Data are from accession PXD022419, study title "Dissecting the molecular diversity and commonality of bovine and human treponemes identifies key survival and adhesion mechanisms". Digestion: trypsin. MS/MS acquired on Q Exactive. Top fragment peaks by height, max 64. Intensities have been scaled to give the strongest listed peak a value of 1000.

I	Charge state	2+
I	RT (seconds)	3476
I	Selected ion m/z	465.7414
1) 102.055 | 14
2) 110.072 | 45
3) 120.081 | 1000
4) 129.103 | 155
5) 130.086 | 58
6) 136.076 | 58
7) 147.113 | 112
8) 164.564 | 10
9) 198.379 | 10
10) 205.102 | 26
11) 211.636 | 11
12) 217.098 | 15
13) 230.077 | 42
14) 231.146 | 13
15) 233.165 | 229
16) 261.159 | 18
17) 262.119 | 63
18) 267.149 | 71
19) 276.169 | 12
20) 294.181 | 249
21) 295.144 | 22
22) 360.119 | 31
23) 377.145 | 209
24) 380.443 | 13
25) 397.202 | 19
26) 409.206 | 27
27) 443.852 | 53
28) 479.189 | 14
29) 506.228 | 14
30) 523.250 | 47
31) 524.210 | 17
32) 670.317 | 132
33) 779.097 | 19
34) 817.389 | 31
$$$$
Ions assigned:
* 120.081 = immonium F
* 294.181 = y2+
* 233.165 = a2+
* 377.145 = internal-FND
* 129.103 = y1-H2O+
* 670.317 = y5+
* 147.113 = y1+
* 267.149 = internal-FF-CO
* 262.119 = internal-FN
* 130.086 = y1-NH3+
* 523.250 = y4+
* 230.077 = internal-ND
* 817.389 = y6+
* 409.206 = y3+
* 295.144 = internal-FF
* 261.159 = b2+
* 524.210 = internal-FFND
* 506.228 = y4-NH3+
* 276.169 = y2-H2O+
Best match: LFFNDFK
Match confidence: near certain, 99%
Not ruled out: -
Elemental formula: C47H63N9O11
Mass error: +3.8 ppm
Bond coverage: 6 of 6
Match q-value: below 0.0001
Precursor neutral mass: 929.468 Da